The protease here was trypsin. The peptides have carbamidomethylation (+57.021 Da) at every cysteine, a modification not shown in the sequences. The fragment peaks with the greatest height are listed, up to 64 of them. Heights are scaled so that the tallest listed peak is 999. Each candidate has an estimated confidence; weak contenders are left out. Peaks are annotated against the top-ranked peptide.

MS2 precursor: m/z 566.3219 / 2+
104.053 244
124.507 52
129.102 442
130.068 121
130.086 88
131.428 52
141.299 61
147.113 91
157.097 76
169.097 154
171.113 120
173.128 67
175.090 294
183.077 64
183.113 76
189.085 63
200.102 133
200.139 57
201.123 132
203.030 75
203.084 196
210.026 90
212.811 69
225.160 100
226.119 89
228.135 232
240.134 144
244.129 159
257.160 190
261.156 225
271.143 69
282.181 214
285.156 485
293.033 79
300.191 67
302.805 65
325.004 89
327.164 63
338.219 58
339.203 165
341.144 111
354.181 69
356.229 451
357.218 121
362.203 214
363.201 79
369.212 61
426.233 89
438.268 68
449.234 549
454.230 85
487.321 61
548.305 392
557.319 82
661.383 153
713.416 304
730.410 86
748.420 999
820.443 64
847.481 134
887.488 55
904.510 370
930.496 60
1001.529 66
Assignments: 147.113 [y1]; 261.156 [y2]; 362.203 [y3]; 449.234 [y4]; 548.305 [y5]; 661.383 [y6]; 748.420 [y7]; 847.481 [y8]; 904.510 [y9]; 228.135 [b3]; 285.156 [b4]; 129.102 [y1-H2O]; 130.086 [y1-NH3]; 244.129 [y2-NH3]; 730.410 [y7-H2O]; 887.488 [y9-NH3]; 200.139 [a3]; 257.160 [a4]; 557.319 [precursor-H2O(2+)]; 157.097 [GV internal]; 171.113 [GL internal]; 173.128 [SI-CO internal]; 183.113 [SI-H2O internal]; 189.085 [ST internal]; 201.123 [SI internal]; 282.181 [VSI-H2O internal]; 300.191 [VSI internal]
Best candidate: GGLGVSIVSTNK
How sure: 0.99
Mods: none | Calculated mass: 1130.6295 Da | Mass error: -0.3 ppm | Intensity explained: 58%